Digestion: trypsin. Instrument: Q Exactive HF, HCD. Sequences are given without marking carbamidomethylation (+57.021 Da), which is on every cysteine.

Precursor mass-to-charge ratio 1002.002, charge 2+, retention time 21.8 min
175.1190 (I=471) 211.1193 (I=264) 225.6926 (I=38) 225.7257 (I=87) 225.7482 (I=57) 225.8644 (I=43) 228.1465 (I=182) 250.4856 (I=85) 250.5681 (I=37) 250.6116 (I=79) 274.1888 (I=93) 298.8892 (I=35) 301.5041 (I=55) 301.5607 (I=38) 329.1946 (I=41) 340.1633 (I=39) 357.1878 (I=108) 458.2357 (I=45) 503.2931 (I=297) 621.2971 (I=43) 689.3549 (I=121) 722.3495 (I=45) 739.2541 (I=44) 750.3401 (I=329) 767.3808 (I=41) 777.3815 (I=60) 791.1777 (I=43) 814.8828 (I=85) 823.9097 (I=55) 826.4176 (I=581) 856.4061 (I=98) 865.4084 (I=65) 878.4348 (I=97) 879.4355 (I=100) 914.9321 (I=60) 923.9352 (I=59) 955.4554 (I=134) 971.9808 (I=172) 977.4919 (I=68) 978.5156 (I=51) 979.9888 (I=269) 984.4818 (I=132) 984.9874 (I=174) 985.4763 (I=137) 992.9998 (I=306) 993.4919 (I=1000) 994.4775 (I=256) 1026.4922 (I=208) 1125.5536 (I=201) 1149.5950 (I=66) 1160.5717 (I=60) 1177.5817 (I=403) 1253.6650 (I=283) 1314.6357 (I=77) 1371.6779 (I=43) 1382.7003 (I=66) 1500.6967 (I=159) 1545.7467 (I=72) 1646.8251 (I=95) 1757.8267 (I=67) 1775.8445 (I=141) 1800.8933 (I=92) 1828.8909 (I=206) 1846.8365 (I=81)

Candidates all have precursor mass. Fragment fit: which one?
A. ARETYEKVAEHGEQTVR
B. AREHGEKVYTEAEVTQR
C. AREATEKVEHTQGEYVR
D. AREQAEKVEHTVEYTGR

A, namely ARETYEKVAEHGEQTVR.

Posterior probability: 0.99
Interpreted peaks: 175.12: y1; 274.19: y2; 503.29: y4; 689.35: y6; 826.42: y7; 955.46: y8; 1026.49: y9; 1125.55: y10; 1253.67: y11; 1382.70: y12; 1545.75: y13; 1646.83: y14; 823.91: y14++; 1775.84: y15; 228.15: b2; 357.19: b3; 458.24: b4; 621.30: b5; 750.34: b6; 878.43: b7; 977.49: b8; 1177.58: b10; 1314.64: b11; 1371.68: b12; 1500.70: b13; 814.88: b14++; 865.41: b15++; 1828.89: b16; 914.93: b16++; 1757.83: y15-H2O; 879.44: y15-H2O++; 211.12: b2-NH3; 340.16: b3-NH3; 1160.57: b10-NH3; 856.41: b15-H2O++; 329.19: a3; 722.35: a6; 1149.60: a10; 1800.89: a16; 993.00: prec-H2O++; 993.49: prec-NH3++